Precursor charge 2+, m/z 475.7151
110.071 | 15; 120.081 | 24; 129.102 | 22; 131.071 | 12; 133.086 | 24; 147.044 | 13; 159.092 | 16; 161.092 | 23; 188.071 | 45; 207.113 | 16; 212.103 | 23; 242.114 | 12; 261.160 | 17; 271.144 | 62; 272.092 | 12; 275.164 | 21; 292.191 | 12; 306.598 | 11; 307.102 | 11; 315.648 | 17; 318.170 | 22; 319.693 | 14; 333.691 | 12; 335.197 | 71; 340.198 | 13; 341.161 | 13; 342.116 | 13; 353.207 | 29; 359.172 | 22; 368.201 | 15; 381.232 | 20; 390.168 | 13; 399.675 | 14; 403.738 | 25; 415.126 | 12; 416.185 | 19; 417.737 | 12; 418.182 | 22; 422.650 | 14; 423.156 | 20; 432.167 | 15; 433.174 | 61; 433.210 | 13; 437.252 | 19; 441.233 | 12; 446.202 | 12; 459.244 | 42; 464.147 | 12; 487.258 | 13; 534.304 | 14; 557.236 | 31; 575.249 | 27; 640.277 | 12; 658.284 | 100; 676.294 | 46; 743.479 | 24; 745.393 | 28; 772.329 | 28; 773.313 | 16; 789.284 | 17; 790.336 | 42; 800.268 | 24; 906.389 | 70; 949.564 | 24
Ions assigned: {"161.092": "y2 +AA", "212.103": "b2 +NP", "359.172": "b3 +F", "446.202": "b4 +S", "575.249": "b5 +E", "676.294": "b6 +T", "790.336": "b7 +N", "341.161": "b3-H2O", "557.236": "b5-H2O", "658.284": "b6-H2O", "772.329": "b7-H2O", "773.313": "b7-NH3", "120.081": "F immonium"}
Peptide: NPFSETNAA, confident
Modified residues: none
Elemental formula: C40H59N11O16
Calculated monoisotopic mass: 949.4141 Da
Precursor error: +1.6 ppm
Bonds covered: 6 of 8
Source protein: Secretory carrier-associated membrane protein 2 (SCAMP2, O15127)
Protein positions: 38-46
Precursor neutral mass: 949.416 Da

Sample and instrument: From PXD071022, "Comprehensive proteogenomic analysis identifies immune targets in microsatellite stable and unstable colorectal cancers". The biological material was derived from Homo sapiens. Conditions of this sample: material: primary tumor tissue (colon); clinical group: colorectal adenocarcinoma; extract: HLA class I peptides (W6/32 immunoprecipitation). Keep in mind that nobody digested this sample with a protease before measuring it. Source instrument: Orbitrap Ascend.